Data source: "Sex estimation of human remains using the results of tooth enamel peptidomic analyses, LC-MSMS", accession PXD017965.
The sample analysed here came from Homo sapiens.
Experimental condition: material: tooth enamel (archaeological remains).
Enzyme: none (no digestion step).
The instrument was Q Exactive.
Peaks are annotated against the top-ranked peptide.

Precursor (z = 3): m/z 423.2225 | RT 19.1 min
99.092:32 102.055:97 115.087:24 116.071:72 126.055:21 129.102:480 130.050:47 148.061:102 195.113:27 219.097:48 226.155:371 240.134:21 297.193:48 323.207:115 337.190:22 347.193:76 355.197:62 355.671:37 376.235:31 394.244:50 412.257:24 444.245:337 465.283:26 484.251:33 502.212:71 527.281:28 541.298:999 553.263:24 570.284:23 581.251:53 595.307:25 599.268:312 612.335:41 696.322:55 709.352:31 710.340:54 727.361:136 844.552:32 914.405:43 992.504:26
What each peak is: 102.055 is imm E; 130.050 is y1-H2O+; 148.061 is y1+; 195.113 is internal-PP; 219.097 is y2+; 226.155 is b2+; 297.193 is internal-PKA; 323.207 is internal-PPK; 337.190 is internal-PKE-H2O; 347.193 is y3+; 355.197 is internal-PKE; 355.671 is b6-NH3++; 394.244 is internal-PPKA; 444.245 is y4+; 465.283 is b4-H2O+; 502.212 is internal-KEED; 541.298 is y5+; 570.284 is y10++; 595.307 is b5-NH3+; 599.268 is internal-PKEED; 612.335 is b5+; 696.322 is internal-PKEEDP; 709.352 is b6-H2O+; 710.340 is b6-NH3+; 727.361 is b6+; 914.405 is y8+
Peptide: KPKEEDPPKAE (confident)
PTMs: none
Monoisotopic mass: 1266.6456 Da
Matched intensity: 78%
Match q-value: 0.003
Organism: Homo sapiens
Observed mass: 1266.646 Da